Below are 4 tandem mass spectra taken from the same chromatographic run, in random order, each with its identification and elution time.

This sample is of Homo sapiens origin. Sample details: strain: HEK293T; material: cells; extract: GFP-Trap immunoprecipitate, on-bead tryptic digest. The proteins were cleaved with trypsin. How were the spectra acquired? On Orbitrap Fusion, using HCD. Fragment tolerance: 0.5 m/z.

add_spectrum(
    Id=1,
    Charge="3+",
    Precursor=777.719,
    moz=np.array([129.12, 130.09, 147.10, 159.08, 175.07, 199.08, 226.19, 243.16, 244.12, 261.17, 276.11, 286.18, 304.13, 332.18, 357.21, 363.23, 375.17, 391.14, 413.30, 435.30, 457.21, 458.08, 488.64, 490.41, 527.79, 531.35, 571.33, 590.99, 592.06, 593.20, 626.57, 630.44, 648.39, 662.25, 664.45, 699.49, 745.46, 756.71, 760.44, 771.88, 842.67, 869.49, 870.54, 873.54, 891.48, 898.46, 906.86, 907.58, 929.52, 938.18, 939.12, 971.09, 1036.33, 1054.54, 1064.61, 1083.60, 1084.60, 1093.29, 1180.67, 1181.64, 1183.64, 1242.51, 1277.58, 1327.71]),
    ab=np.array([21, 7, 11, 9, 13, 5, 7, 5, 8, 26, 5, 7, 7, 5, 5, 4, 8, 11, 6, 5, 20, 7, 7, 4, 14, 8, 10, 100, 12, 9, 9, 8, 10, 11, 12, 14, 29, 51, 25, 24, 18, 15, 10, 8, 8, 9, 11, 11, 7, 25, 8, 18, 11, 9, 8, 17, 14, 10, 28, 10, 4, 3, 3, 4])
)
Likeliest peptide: M[Oxidation]GWKEGEGLGSEGQGIKNPVNK (0.98)
Peak identities: 261.17 -> y2 | 938.18 -> b18++ | 760.44 -> b15++ | 771.88 -> prec-H2O+++ | 129.12 -> y1-H2O | 457.21 -> y4 | 842.67 -> y17++ | 971.09 -> y19++ | 1083.60 -> y21-H2O++ | 869.49 -> y8 | 527.79 -> y10++ | 699.49 -> y6 | 664.45 -> y13++ | 906.86 -> y18++ | 391.14 -> b3 | 1036.33 -> b20++ | 147.10 -> y1 | 870.54 -> y8 13C | 648.39 -> b5 | 1093.29 -> b21++ | 571.33 -> y5 | 159.08 -> immonium W | 1054.54 -> y10 | 531.35 -> b10++ | 630.44 -> b12-H2O++ | 891.48 -> b8 | 244.12 -> y2-NH3 | 286.18 -> y5++ | 458.08 -> y4 13C | 435.30 -> y8++ | 243.16 -> y2-H2O | 363.23 -> a3 | 1183.64 -> y11 | 1327.71 -> y13 | 1277.58 -> b12
Eluted at 30.0 min

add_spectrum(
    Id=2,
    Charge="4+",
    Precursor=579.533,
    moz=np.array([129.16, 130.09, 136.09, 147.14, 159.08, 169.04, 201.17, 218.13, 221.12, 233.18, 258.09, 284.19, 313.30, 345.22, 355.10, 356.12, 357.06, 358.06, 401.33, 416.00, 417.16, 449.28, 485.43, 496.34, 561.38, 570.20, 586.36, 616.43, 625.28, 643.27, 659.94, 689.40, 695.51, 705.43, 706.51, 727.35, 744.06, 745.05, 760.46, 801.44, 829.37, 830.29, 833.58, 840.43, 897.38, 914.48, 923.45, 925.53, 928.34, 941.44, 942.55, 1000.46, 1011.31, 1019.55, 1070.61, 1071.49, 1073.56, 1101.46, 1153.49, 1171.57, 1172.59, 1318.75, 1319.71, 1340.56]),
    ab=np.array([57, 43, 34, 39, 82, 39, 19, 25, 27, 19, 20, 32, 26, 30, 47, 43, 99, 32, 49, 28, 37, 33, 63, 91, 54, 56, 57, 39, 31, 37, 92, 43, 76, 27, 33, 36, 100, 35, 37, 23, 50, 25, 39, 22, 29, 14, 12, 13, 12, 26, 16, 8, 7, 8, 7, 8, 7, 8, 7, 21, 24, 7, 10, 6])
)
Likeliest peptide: YAHSSPWPAFTETIHADSVAK (0.99)
Peak identities: 744.06 -> y14++ | 659.94 -> y12++ | 496.34 -> y14+++ | 159.08 -> immonium W | 695.51 -> y13++ | 129.16 -> y1-H2O | 586.36 -> y11++ | 829.37 -> b7 | 147.14 -> y1 | 643.27 -> b6 | 727.35 -> y7 | 136.09 -> immonium Y | 625.28 -> b6-H2O | 941.44 -> y9 | 313.30 -> b6-H2O++ | 218.13 -> y2 | 830.29 -> b7 13C | 801.44 -> a7 | 840.43 -> y8 | 1171.57 -> y11 | 201.17 -> y2-NH3 | 942.55 -> y9 13C | 923.45 -> y9-H2O | 1070.61 -> y10 | 1318.75 -> y12 | 1153.49 -> y11-H2O
Eluted at 53.6 min

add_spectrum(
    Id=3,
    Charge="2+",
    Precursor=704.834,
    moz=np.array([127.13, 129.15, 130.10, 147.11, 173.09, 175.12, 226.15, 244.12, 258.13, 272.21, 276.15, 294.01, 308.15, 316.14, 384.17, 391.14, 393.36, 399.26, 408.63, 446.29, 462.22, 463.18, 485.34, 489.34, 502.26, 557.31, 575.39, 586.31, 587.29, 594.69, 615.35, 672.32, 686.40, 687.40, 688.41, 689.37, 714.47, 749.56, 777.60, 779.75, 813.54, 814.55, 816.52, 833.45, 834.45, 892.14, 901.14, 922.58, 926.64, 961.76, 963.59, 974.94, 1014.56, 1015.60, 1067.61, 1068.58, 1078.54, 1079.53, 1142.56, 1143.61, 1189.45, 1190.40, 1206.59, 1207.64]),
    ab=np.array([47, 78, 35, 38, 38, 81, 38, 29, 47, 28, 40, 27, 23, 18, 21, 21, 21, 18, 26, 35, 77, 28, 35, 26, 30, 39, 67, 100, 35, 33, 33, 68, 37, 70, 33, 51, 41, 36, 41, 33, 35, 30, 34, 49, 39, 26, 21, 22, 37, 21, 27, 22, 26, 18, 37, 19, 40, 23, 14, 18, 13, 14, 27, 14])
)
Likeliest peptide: AMQDM[Oxidation]QLLWEK (0.99)
Peak identities: 175.12 -> a2 | 129.15 -> y1-H2O | 462.22 -> y3 | 575.39 -> y4 | 1078.54 -> y8 | 276.15 -> y2 | 147.11 -> y1 | 446.29 -> b4 | 816.52 -> y6 | 688.41 -> y5 | 463.18 -> y3 13C | 1206.59 -> y9 | 963.59 -> y7 | 1079.53 -> y8 13C | 1207.64 -> y9 13C
Eluted at 54.6 min

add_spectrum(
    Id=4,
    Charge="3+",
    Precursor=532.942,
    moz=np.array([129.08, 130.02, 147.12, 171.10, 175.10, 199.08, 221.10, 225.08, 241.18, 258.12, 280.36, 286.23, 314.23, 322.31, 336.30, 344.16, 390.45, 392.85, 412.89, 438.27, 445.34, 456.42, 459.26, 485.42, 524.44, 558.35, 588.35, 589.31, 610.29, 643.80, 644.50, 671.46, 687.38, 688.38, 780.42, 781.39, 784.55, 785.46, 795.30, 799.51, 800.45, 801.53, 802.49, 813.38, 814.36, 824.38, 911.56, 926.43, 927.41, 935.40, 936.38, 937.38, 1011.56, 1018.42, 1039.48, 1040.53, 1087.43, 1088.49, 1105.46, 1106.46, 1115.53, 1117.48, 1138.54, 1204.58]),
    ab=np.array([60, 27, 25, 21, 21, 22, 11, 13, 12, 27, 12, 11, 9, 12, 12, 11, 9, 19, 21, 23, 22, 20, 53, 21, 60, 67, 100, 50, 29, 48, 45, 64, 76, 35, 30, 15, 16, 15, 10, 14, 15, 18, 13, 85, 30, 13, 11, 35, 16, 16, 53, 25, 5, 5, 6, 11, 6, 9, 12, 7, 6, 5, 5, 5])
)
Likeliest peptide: EREPDGELLVHRF (0.99)
Peak identities: 813.38 -> b7 | 558.35 -> y4 | 671.46 -> y5 | 459.26 -> y3 | 926.43 -> b8 | 814.36 -> b7 13C | 610.29 -> b5-NH3 | 258.12 -> a2 | 438.27 -> y11+++ | 392.85 -> y6++ | 927.41 -> b8 13C | 784.55 -> y6 | 336.30 -> y5++ | 322.31 -> y2 | 286.23 -> b2 | 314.23 -> b5++ | 1039.48 -> b9 | 1011.56 -> a9 | 1138.54 -> b10
Eluted at 37.2 min